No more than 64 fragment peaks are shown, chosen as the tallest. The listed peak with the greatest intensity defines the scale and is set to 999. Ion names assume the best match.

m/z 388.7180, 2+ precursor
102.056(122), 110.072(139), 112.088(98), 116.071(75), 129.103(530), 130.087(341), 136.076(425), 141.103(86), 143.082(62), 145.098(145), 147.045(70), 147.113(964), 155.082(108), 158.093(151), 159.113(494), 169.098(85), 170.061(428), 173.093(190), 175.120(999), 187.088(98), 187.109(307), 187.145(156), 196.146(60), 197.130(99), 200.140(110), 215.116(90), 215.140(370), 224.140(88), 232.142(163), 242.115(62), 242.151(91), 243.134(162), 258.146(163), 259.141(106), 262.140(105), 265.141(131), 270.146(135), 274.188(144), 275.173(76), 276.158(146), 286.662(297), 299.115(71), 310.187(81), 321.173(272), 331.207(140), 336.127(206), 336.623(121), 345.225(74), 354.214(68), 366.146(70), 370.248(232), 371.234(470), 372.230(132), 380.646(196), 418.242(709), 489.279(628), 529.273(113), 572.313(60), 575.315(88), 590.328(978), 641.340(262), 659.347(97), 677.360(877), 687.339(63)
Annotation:
112.088 → imm. R-NH3
145.098 → internal TA-CO
155.082 → internal TA-H2O
158.093 → y1-NH3
159.113 → a2
169.098 → b2-H2O
173.093 → internal TA
175.120 → y1
187.109 → b2
215.116 → y2-NH3
232.142 → y2
258.146 → internal ASV
270.146 → b3-H2O
286.662 → y6-H2O++
331.207 → y3
418.242 → y4
489.279 → y5
572.313 → y6-H2O
590.328 → y6
659.347 → y7-H2O
677.360 → y7
Candidate: VSTASVGR
Est. probability: 99%
Modified residues: none
Error: +3.4 ppm
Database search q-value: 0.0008
Protein's organism: Homo sapiens

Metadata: Biological source: Homo sapiens. Recorded for this sample: strain: U-2 OS; material: cells. The protease here was trypsin. Instrument and fragmentation method: Q Exactive HF, HCD.